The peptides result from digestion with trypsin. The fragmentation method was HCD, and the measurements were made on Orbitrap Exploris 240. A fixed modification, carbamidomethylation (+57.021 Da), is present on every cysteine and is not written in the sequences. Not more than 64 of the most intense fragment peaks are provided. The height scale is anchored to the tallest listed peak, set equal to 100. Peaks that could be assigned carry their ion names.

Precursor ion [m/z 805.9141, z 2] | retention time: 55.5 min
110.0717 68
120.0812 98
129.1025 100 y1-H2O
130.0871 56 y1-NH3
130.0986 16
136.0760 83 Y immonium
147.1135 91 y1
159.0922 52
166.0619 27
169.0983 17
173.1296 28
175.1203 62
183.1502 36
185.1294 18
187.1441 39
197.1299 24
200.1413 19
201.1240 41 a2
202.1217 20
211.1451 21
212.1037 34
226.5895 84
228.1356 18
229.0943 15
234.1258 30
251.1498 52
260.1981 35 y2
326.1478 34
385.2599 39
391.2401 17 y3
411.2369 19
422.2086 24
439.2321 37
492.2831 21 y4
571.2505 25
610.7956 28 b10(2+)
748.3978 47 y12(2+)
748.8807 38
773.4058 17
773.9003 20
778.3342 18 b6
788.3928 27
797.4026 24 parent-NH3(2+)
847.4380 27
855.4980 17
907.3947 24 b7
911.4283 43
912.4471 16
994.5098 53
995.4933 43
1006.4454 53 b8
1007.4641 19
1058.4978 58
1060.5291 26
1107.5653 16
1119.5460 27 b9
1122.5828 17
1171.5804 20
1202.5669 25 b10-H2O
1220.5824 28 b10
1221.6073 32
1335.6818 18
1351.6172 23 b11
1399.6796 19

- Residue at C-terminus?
  Lysine, written K.

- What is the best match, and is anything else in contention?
  DIRYDDEVITMLK (0.99)